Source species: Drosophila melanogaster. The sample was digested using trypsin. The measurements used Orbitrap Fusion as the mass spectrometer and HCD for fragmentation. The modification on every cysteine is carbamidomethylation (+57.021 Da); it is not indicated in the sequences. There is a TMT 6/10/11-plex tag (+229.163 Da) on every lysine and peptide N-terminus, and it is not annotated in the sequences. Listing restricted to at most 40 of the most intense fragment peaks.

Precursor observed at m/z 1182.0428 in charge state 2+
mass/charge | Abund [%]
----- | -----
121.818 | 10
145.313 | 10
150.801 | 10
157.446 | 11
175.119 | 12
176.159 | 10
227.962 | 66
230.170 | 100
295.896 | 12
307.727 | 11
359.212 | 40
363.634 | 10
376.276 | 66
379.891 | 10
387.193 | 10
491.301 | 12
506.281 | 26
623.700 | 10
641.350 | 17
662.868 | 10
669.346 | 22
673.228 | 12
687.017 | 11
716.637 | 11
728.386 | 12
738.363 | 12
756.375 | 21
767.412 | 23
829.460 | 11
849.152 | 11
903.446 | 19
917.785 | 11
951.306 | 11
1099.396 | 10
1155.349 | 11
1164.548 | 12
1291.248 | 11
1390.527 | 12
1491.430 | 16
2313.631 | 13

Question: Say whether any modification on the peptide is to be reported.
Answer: No, there is none to report.

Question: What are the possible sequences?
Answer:
- EFYSFYANDDDFEDK | 0.99

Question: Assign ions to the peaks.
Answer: 230.170 (cleaved tag) | 376.276 (y1) | 359.212 (b1) | 506.281 (b2) | 767.412 (y4) | 669.346 (b3) | 756.375 (b4) | 903.446 (b5) | 641.350 (a3) | 738.363 (b4-H2O) | 728.386 (a4) | 491.301 (y2)

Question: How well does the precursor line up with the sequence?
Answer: +1.2 ppm, based on a calculated m/z of 1182.0414.